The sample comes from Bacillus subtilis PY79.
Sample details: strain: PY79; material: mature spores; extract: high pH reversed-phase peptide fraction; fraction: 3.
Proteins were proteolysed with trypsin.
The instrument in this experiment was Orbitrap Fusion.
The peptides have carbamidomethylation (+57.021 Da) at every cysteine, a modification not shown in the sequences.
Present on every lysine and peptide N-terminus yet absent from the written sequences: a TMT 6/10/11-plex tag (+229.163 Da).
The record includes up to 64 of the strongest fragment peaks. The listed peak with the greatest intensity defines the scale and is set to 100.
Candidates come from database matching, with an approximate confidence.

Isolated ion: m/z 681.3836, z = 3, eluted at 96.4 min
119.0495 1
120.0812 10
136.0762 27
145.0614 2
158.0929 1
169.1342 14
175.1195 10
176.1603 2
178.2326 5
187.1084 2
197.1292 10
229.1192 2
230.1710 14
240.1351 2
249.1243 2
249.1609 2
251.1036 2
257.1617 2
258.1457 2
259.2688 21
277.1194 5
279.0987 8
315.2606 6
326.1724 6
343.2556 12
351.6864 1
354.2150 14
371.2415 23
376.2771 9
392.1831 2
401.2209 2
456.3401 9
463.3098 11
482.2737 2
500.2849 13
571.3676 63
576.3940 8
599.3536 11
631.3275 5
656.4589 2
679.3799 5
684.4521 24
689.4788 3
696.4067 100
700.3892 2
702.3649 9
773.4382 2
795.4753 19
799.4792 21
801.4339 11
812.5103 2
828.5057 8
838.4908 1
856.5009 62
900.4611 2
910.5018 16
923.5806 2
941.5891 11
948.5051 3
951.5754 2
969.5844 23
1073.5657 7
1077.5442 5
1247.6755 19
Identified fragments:
175.1195 y1 +R
371.2415 y3 +PV
500.2849 y4 +E
599.3536 y5 +V
696.4067 y6 +P
795.4753 y7 +V
910.5018 y8 +D
1073.5657 y9 +Y
343.2556 b1 +I
456.3401 b2 +L
571.3676 b3 +D
684.4521 b4 +I
799.4792 b5 +N[Deamidated]
856.5009 b6 +G
969.5844 b7 +L
1247.6755 b9 +YD
158.0929 y1-17
257.1617 y2-17
354.2150 y3-17
482.2737 y4-18
679.3799 y6-17
838.4908 b6-18
951.5754 b7-18
315.2606 a1
656.4589 a4
828.5057 a6
941.5891 a7
169.1342 int VP-28
197.1292 int VP
229.1192 int LD
251.1036 int YD-28
279.0987 int YD
326.1724 int PVE
392.1831 int LYD
136.0762 imm Y
230.1710 intact tag
Proposed sequence: ILDIN[Deamidated]GLYDVPVEPVR
Conf.: 99%
Mods: deamidation on N5 | Chemical formula: C91[13C]4H153N20[15N]O28 | Matched intensity: 81% | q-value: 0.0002 | Source protein: Putative membrane protease YugP (yugP, O05248) | Residues: 46-61 | Taxon: Bacillus subtilis